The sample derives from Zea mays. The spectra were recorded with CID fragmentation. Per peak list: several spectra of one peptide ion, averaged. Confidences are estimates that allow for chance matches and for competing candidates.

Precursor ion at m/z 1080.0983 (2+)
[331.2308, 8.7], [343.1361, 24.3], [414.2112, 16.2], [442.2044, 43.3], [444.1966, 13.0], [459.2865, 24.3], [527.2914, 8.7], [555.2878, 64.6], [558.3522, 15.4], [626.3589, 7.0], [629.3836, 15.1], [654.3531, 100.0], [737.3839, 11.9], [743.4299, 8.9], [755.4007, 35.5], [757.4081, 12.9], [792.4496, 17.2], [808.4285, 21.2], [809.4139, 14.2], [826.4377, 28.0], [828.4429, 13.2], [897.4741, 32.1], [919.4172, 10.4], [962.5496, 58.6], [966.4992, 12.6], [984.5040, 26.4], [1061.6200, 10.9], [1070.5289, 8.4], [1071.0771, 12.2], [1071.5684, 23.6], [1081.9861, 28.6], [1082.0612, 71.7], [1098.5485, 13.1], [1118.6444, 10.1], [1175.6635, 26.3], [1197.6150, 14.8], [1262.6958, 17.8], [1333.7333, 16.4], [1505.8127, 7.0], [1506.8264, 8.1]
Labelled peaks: 654.3531 is b6; 555.2878 is b5; 962.5496 is y9; 442.2044 is b4; 755.4007 is b7; 897.4741 is b9; 826.4377 is b8; 984.5040 is b10; 1175.6635 is y12; 343.1361 is b3; 459.2865 is y4; 1071.5684 is p-NH3²⁺; 808.4285 is b8-H2O; 1262.6958 is y13; 792.4496 is y7; 1333.7333 is y14; 414.2112 is a4; 558.3522 is y5; 629.3836 is y6; 1197.6150 is b13; 809.4139 is b8-NH3; 1098.5485 is b12; 966.4992 is b10-H2O; 1071.0771 is p-H2O²⁺; 737.3839 is b7-H2O; 1061.6200 is y10; 1118.6444 is y11; 331.2308 is y3; 527.2914 is a5; 1506.8264 is y16 iso1; 1505.8127 is y16; 626.3589 is a6
Peptide: PMNVLVTAASGGVGLYAVQLAK
Assignment confidence: 0.99
Chemical formula: C97H163N25O28S; Calculated mass: 2158.1820 Da; Cleavages seen: 16 of 21; Residues the ladder does not order: P1-N3, G14-L15, L20-K22